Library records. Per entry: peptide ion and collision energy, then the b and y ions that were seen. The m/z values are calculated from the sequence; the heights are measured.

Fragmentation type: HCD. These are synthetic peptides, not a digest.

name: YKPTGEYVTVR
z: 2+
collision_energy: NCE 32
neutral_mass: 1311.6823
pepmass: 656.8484
peakList:
  175.119: 30  # y(1)
  274.187: 6  # y(2)
  292.166: 140  # b(2)
  375.235: 18  # y(3)
  474.303: 16  # y(4)
  511.269: 336  # y(9)++
  575.317: 81  # y(10)++
  637.367: 50  # y(5)
  766.409: 14  # y(6)
  823.431: 125  # y(7)
  924.479: 131  # y(8)
  1021.531: 1000  # y(9)

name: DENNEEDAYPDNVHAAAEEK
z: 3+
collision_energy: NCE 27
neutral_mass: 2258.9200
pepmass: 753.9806
peakList:
  147.113: 24  # y(1)
  245.077: 172  # b(2)
  276.155: 80  # y(2)
  359.120: 62  # b(3)
  378.188: 26  # y(7)++
  405.198: 18  # y(3)
  427.722: 10  # y(8)++
  473.163: 72  # b(4)
  476.235: 31  # y(4)
  484.743: 32  # y(9)++
  542.257: 24  # y(10)++
  547.272: 42  # y(5)
  590.783: 1000  # y(11)++
  602.205: 125  # b(5)
  618.309: 65  # y(6)
  672.315: 409  # y(12)++
  707.833: 145  # y(13)++
  731.248: 21  # b(6)
  755.368: 106  # y(7)
  765.347: 262  # y(14)++
  829.868: 293  # y(15)++
  846.275: 12  # b(7)
  854.437: 18  # y(8)
  894.390: 118  # y(16)++
  917.312: 21  # b(8)
  951.411: 74  # y(17)++
  968.480: 28  # y(9)
  992.893: 4  # b(18)++
  1008.432: 53  # y(18)++
  1080.375: 13  # b(9)
  1083.506: 20  # y(10)
  1180.559: 319  # y(11)
  1343.623: 26  # y(12)
  1414.660: 8  # y(13)
  1529.687: 6  # y(14)

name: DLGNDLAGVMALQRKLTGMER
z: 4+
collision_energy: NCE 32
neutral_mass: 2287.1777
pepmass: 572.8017
peakList:
  175.119: 57  # y(1)
  229.118: 295  # b(2)
  286.140: 50  # b(3)
  400.183: 82  # b(4)
  411.236: 6  # y(10)+++
  434.915: 13  # y(11)+++
  478.595: 72  # y(12)+++
  492.223: 24  # y(4)
  495.779: 18  # y(8)++
  511.618: 19  # y(13)+++
  515.210: 22  # b(5)
  530.625: 116  # y(14)+++
  554.304: 173  # y(15)+++
  559.809: 58  # y(9)++
  591.999: 65  # y(16)+++
  593.271: 61  # y(5)
  616.351: 119  # y(10)++
  628.294: 10  # b(6)
  630.341: 68  # y(17)+++
  651.869: 258  # y(11)++
  662.348: 6  # b(19)+++
  668.356: 25  # y(18)+++
  687.363: 167  # y(19)+++
  706.355: 30  # y(6)
  717.389: 578  # y(12)++
  756.352: 14  # b(8)
  766.924: 120  # y(13)++
  795.434: 1000  # y(14)++
  830.953: 960  # y(15)++
  834.450: 11  # y(7)
  855.421: 7  # b(9)
  887.495: 148  # y(16)++
  945.008: 107  # y(17)++

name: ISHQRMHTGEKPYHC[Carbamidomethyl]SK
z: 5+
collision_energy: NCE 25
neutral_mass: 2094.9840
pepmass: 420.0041
peakList:
  147.113: 42  # y(1)
  201.123: 37  # b(2)
  266.121: 42  # y(4)++
  394.175: 99  # y(3)
  396.179: 162  # y(6)++
  402.857: 75  # y(10)+++
  445.724: 44  # b(7)++
  460.226: 72  # y(7)++
  492.224: 1000  # y(12)+++
  496.248: 48  # b(8)++
  531.234: 83  # y(4)
  544.257: 45  # y(13)+++
  553.258: 98  # y(9)++
  586.944: 251  # y(14)+++
  603.782: 74  # y(10)++
  791.350: 69  # y(6)

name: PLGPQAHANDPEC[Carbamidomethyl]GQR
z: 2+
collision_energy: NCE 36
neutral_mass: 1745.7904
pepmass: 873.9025
peakList:
  175.119: 60  # y(1)
  211.144: 15  # b(2)
  268.166: 48  # b(3)
  360.199: 33  # y(3)
  493.277: 16  # b(5)
  520.230: 103  # y(4)
  564.314: 51  # b(6)
  592.249: 40  # y(10)++
  701.373: 53  # b(7)
  722.817: 14  # b(14)++
  740.323: 66  # y(13)++
  746.325: 1000  # y(6)
  768.834: 117  # y(14)++
  772.410: 14  # b(8)
  825.376: 35  # y(15)++
  861.352: 33  # y(7)
  886.453: 16  # b(9)
  975.395: 106  # y(8)
  1001.480: 105  # b(10)
  1046.432: 203  # y(9)
  1183.491: 171  # y(10)
  1254.528: 73  # y(11)

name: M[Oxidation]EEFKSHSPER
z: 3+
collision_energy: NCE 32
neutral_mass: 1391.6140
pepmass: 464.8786
peakList:
  175.119: 316  # y(1)
  201.111: 88  # y(3)++
  244.627: 54  # y(4)++
  277.085: 136  # b(2)
  313.156: 217  # y(5)++
  356.672: 234  # y(6)++
  384.665: 45  # b(6)++
  401.214: 929  # y(3)
  406.128: 101  # b(3)
  420.720: 226  # y(7)++
  488.246: 1000  # y(4)
  494.254: 354  # y(8)++
  496.711: 24  # b(8)++
  545.237: 10  # b(9)++
  553.196: 10  # b(4)
  558.775: 292  # y(9)++
  609.758: 6  # b(10)++
  623.297: 213  # y(10)++
  625.305: 346  # y(5)
  712.337: 522  # y(6)
  768.323: 46  # b(6)
  840.432: 84  # y(7)
  987.501: 19  # y(8)

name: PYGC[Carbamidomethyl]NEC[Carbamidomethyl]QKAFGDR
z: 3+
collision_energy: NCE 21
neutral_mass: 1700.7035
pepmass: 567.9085
peakList:
  175.119: 78  # y(1)
  261.123: 179  # b(2)
  318.145: 23  # b(3)
  347.167: 18  # y(3)
  411.217: 7  # y(7)++
  478.175: 18  # b(4)
  491.232: 52  # y(8)++
  494.236: 55  # y(4)
  555.753: 17  # y(9)++
  565.273: 113  # y(5)
  592.218: 6  # b(5)
  604.745: 49  # b(10)++
  612.775: 44  # y(10)++
  678.279: 17  # b(11)++
  692.790: 61  # y(11)++
  721.301: 1000  # y(12)++
  764.303: 129  # b(13)++
  802.833: 412  # y(13)++
  821.426: 7  # y(7)
  881.292: 9  # b(7)
  1009.350: 19  # b(8)

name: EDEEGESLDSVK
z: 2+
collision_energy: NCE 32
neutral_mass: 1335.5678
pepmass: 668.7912
peakList:
  147.113: 469  # y(1)
  245.077: 378  # b(2)
  246.181: 141  # y(2)
  333.213: 200  # y(3)
  374.119: 94  # b(3)
  448.240: 306  # y(4)
  561.324: 208  # y(5)
  648.356: 625  # y(6)
  777.399: 189  # y(7)
  834.420: 1000  # y(8)
  963.463: 356  # y(9)
  1092.505: 142  # y(10)

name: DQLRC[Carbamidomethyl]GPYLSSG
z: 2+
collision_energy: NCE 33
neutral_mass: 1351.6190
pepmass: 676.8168
peakList:
  163.071: 583  # y(2)
  244.093: 377  # b(2)
  250.103: 389  # y(3)
  357.177: 43  # b(3)
  363.187: 48  # y(4)
  365.669: 83  # b(6)++
  414.195: 306  # b(7)++
  495.727: 349  # b(8)++
  513.278: 216  # b(4)
  552.269: 120  # b(9)++
  595.785: 97  # b(10)++
  619.303: 15  # y(11)++
  623.304: 25  # y(6)
  673.309: 72  # b(5)
  730.330: 356  # b(6)
  827.383: 31  # b(7)
  990.446: 1000  # b(8)
  996.457: 88  # y(9)
  1103.530: 417  # b(9)
  1109.541: 86  # y(10)
  1190.562: 108  # b(10)

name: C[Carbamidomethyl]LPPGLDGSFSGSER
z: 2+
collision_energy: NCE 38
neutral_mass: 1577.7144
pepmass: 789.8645
peakList:
  175.119: 423  # y(1)
  274.122: 160  # b(2)
  371.175: 114  # b(3)
  448.215: 49  # y(4)
  535.247: 168  # y(5)
  604.781: 591  # y(12)++
  653.307: 885  # y(13)++
  682.315: 167  # y(6)
  769.348: 91  # y(7)
  826.369: 1000  # y(8)
  941.396: 558  # y(9)
  1054.480: 166  # y(10)
  1111.501: 649  # y(11)
  1208.554: 709  # y(12)
  1305.607: 286  # y(13)

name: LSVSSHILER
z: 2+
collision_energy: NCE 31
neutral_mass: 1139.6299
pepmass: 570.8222
peakList:
  175.119: 209  # y(1)
  201.123: 300  # b(2)
  304.162: 50  # y(2)
  334.198: 120  # y(5)++
  377.714: 120  # y(6)++
  387.224: 42  # b(4)
  417.246: 175  # y(3)
  421.230: 412  # y(7)++
  470.764: 494  # y(8)++
  474.256: 44  # b(5)
  514.280: 762  # y(9)++
  530.330: 273  # y(4)
  611.315: 58  # b(6)
  667.389: 298  # y(5)
  724.399: 59  # b(7)
  754.421: 342  # y(6)
  841.453: 1000  # y(7)
  940.521: 337  # y(8)
  1027.553: 201  # y(9)